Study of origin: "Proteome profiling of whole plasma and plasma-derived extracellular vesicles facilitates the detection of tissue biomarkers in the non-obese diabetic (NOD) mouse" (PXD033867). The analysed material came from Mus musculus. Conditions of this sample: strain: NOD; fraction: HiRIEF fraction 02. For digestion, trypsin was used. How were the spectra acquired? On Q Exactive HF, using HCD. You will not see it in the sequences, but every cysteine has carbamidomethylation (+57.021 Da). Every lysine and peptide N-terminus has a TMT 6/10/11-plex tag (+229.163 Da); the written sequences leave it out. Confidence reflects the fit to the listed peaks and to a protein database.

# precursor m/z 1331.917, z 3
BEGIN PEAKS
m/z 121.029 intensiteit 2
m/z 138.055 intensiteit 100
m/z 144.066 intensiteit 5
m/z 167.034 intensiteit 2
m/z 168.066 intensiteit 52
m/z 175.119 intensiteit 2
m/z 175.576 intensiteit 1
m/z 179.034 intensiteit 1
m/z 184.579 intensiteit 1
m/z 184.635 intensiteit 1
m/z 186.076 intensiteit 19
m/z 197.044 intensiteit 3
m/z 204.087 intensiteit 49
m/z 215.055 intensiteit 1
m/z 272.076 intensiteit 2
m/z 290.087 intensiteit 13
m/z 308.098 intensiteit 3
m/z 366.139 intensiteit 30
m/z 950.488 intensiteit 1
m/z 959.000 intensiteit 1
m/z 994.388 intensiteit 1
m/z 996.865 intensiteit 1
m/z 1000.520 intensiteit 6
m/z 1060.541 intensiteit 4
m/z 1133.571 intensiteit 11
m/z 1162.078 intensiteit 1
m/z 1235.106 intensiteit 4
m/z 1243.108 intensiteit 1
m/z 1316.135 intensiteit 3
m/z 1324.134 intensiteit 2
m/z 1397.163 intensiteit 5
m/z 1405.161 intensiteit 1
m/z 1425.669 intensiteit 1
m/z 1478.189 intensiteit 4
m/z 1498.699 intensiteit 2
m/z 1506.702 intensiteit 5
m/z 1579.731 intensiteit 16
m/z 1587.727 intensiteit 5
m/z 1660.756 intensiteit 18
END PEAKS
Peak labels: -
Best match: no reliable match
Observed mass: 3992.729 Da